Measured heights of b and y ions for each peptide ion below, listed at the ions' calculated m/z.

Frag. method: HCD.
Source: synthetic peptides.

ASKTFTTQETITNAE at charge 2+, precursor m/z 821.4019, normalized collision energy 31
159.076	12	b2
287.171	53	b3
388.219	47	b4
434.188	37	y4
497.746	33	b9++
535.287	58	b5
547.272	19	y5
548.269	30	b10++
636.335	74	b6
648.320	19	y6
737.383	37	b7
865.441	42	b8
994.484	100	b9
1006.469	23	y9
1095.532	79	b10
1208.616	67	b11

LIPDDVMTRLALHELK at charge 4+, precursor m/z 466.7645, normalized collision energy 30
147.113	18	y1
227.175	25	b2
260.197	26	y2
263.653	2	y4++
389.239	5	y3
437.592	2	y11+++
475.934	3	y12+++
514.277	6	y13+++
526.298	10	y4
540.830	9	y9++
546.628	100	y14+++
606.350	32	y10++
639.382	4	y5
655.884	23	y11++
713.398	44	y12++
770.911	83	y13++
823.504	2	y7

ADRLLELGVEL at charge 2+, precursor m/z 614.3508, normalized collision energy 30
132.102	21	y1
261.145	21	y2
343.172	4	b3
360.213	2	y3
406.237	2	b7++
417.234	1	y4
434.748	14	b8++
456.257	2	b4
484.282	4	b9++
530.318	2	y5
548.803	1	b10++
569.341	15	b5
698.383	35	b6
811.467	34	b7
868.489	100	b8
967.557	99	b9
1096.600	29	b10

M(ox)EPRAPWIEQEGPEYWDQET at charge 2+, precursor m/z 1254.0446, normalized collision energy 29
120.066	7	y1
249.108	6	y2
277.085	5	b2
377.167	20	y3
492.194	10	y4
530.239	11	b4
601.276	36	b5
678.273	23	y5
692.322	8	b11++
720.832	7	b12++
833.880	28	b14++
841.336	15	y6
884.408	27	b7
915.412	18	b15++
997.492	59	b8
1008.451	19	b16++
1065.965	7	b17++
1067.432	24	y8
1116.006	32	y18++
1124.453	26	y9
1126.535	45	b9
1129.994	20	b18++
1194.516	21	b19++
1254.594	100	b10
1381.554	6	y11
1383.636	67	b11
1440.658	33	b12
1666.753	26	b14
1829.816	24	b15

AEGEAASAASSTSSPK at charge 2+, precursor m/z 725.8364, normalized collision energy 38
147.113	9	y1
201.087	80	b2
244.166	57	y2
258.108	100	b3
331.198	29	y3
387.151	18	b4
418.230	19	y4
458.188	9	b5
519.277	17	y5
529.225	4	b6
606.309	20	y6
616.257	2	b7
687.294	2	b8
693.341	35	y7
764.378	41	y8
835.416	34	y9
922.448	62	y10
993.485	43	y11
1064.522	31	y12
1193.564	2	y13
1250.586	11	y14

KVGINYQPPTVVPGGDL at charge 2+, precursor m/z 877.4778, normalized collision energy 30
361.172	3	y4
458.225	100	y5
557.293	9	y6
675.382	3	b6
803.441	20	b7
900.494	2	b8
951.515	10	y10
1098.594	3	b10
1197.663	11	b11
1296.731	37	b12

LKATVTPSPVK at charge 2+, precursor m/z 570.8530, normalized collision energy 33
147.113	13	y1
242.186	26	b2
246.181	1	y2
313.223	10	b3
343.234	14	y3
414.271	2	b4
430.266	2	y4
513.340	3	b5
514.311	31	y10++
527.319	28	y5
614.387	2	b6
628.366	20	y6
727.435	14	y7
798.472	3	b8
828.483	30	y8
899.520	100	y9
994.593	2	b10
1027.615	2	y10